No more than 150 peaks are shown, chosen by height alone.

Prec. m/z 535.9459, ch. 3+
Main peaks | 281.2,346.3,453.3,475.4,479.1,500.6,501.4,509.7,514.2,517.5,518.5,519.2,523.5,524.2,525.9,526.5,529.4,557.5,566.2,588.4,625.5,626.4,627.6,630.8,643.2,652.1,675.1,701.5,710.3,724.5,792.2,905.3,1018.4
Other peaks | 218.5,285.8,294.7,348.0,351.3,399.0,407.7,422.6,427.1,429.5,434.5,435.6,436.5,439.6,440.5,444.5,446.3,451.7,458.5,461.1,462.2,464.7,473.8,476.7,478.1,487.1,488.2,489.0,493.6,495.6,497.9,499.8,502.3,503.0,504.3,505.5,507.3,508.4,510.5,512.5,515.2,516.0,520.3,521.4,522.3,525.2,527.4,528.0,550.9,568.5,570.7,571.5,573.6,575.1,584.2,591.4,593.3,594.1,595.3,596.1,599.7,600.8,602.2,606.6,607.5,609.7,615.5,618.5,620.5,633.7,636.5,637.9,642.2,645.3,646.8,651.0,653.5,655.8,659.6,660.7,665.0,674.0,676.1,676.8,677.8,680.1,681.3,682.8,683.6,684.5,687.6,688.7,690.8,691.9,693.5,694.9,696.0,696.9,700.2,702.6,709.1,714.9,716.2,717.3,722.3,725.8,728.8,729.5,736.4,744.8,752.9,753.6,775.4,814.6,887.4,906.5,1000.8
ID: QESSFVNLLLENGR
Confidence: confident, 99%
Other possibilities: none found
Theoretical neutral mass: 1604.8158 Da
Cleavages seen: 7 of 13
Neutral mass: 1604.816 Da
Peaks accounted for: y3 at 346.3; b8-H2O++ at 444.5; b8++ at 453.3; y4 at 475.4; b9++ at 509.7; y9++ at 514.2; b10-H2O++ at 557.5; b10++ at 566.2; y5 at 588.4; b11++ at 630.8; y12++ at 675.1; y6 at 701.5; y6 isotope at 702.6; y7 at 814.6; b8 at 905.3; b8 isotope at 906.5

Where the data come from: The study's record names Bathymodiolus thermophilus and Bathymodiolus azoricus. Sample conditions: material: gill tissue. The digesting enzyme was trypsin. Fragments were measured at unit resolution, so match them within 0.5 m/z.